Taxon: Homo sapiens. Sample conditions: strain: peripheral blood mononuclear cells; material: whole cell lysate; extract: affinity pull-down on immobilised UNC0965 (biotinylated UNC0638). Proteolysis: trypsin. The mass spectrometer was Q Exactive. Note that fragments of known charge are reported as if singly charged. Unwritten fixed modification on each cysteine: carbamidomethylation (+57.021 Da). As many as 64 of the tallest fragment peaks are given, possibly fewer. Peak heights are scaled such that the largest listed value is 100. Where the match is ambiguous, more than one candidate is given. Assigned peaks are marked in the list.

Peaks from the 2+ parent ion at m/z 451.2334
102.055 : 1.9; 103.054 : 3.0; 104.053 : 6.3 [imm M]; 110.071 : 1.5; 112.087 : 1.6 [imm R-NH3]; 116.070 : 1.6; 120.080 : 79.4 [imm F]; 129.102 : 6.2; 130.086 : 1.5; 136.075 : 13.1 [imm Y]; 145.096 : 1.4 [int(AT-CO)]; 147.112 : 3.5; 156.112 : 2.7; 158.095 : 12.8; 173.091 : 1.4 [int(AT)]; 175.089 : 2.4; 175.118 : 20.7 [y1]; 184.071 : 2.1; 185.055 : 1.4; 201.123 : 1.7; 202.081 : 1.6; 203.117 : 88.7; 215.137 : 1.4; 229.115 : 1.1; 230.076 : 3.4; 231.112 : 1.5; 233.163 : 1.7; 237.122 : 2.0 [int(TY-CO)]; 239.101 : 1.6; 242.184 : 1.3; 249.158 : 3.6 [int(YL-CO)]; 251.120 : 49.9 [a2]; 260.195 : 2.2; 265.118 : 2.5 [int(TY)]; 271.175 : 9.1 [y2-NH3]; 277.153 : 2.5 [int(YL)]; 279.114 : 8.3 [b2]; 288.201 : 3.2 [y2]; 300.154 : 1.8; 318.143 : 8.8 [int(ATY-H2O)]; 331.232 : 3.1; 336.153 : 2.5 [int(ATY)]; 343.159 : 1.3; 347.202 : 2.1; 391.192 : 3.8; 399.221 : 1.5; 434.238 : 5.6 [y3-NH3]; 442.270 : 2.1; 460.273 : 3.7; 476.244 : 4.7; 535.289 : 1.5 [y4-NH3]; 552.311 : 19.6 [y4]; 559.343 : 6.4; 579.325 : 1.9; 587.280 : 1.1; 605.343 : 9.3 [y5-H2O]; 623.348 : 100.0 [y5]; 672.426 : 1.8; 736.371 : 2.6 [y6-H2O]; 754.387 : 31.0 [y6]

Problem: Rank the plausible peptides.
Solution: FMATYLR (near certain)

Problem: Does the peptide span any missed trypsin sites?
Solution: No.

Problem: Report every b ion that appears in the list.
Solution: b2.

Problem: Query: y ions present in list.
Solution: y1, y2, y4, y5 and y6.

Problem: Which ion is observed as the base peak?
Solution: m/z 623.348 is due to y5, that is, the last 5 residues (ATYLR), charge 1+.